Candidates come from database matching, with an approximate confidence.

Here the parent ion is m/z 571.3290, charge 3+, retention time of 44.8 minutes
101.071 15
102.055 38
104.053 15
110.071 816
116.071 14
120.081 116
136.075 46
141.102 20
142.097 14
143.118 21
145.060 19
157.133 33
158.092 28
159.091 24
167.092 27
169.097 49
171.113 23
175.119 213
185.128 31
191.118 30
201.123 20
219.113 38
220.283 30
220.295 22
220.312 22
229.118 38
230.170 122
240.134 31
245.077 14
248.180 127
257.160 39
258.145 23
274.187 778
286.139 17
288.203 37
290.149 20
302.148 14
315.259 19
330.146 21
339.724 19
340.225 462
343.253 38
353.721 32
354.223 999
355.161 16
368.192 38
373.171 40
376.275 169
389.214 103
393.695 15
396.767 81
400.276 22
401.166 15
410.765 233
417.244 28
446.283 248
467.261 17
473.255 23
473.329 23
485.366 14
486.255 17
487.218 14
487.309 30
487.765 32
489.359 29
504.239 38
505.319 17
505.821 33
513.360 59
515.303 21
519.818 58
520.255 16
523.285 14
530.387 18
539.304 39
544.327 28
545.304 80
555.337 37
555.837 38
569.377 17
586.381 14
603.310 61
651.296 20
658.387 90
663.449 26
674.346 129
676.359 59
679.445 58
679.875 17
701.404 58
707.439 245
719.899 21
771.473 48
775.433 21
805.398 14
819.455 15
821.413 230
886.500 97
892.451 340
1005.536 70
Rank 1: (tmt)-IGLGHIAFAVDDVR
Match confidence: 0.99
Chemical formula: C75[13C]4H127N20[15N]O21
Theoretical neutral mass: 1710.9620 Da
Precursor mass error: +1.9 ppm
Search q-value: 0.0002
Measured neutral mass: 1710.965 Da
Peaks accounted for: {"175.119": "y1", "274.187": "y2", "389.214": "y3", "504.239": "y4", "603.310": "y5", "674.346": "y6", "821.413": "y7", "892.451": "y8", "1005.536": "y9", "343.253": "b1", "400.276": "b2", "513.360": "b3", "707.439": "b5", "354.223": "b5^2", "410.765": "b6^2", "446.283": "b7^2", "519.818": "b8^2", "555.337": "b9^2", "719.899": "b12^2", "158.092": "y1-NH3", "257.160": "y2-NH3", "487.218": "y4-NH3", "676.359": "y13-H2O^2", "315.259": "a1", "485.366": "a3", "679.445": "a5", "143.118": "int GL-CO", "157.133": "int IA-CO", "171.113": "int GL", "185.128": "int IA", "191.118": "int AF-CO", "219.113": "int AF", "286.139": "int AVD", "290.149": "int AFA", "401.166": "int AVDD", "110.071": "H immonium", "120.081": "F immonium", "230.170": "whole tag", "555.837": "b9^2 iso1"}

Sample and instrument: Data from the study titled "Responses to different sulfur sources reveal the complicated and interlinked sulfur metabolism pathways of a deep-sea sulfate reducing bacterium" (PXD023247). This one is from Oceanidesulfovibrio marinus. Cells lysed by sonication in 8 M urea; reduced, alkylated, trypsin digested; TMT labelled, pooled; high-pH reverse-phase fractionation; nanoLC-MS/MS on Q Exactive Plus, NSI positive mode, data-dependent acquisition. Sample conditions: run type: fraction series; strain: CS1; material: cells. Proteins were cut into peptides with trypsin. Note that the data were acquired on Q Exactive Plus with HCD fragmentation.